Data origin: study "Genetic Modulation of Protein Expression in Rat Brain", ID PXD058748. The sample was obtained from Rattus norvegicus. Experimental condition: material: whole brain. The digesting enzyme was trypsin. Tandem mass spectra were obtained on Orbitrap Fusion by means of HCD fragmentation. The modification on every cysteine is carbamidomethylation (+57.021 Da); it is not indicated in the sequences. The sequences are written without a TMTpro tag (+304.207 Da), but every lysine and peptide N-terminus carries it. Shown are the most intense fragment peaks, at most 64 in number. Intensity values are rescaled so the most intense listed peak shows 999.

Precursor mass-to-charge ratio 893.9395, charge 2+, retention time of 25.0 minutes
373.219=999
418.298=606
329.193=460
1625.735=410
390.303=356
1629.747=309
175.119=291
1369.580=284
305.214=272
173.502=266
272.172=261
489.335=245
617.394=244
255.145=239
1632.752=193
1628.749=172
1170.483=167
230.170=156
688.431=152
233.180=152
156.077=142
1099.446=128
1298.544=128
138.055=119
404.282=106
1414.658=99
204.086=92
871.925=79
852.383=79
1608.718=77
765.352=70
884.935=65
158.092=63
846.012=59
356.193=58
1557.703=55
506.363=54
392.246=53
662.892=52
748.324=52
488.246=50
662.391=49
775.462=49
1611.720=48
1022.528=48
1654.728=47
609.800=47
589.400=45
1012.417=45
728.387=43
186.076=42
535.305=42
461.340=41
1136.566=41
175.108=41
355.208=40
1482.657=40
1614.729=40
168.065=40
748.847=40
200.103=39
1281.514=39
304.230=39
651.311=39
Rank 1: LAQASCSNYDTPR
Probability: 99%
PTMs: only the fixed ones
Share of listed intensity explained: 60%
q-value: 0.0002
Protein: Shisa family member 7 (Shisa7, D3ZPJ0)
Residues: 126-138
Taxon: Rattus norvegicus
Measured neutral mass: 1785.864 Da
Assigned peaks: y3 373.219, b1 418.298, a1 390.303, y1 175.119, y12 1369.580, intact tag 305.214, y2 272.172, b2 489.335, b3 617.394, y2-NH3 255.145, y10 1170.483, b4 688.431, y9 1099.446, y11 1298.544, b10 1414.658, y7 852.383, y6 765.352, precursor-H2O(2+) 884.935, y1-NH3 158.092, y3-NH3 356.193, y6-NH3 748.324, y4 488.246, b5 775.462, b7 1022.528, a3 589.400, y8 1012.417, a2 461.340, b8 1136.566, y3-H2O 355.208, AQ internal 200.103, y11-NH3 1281.514, y5 651.311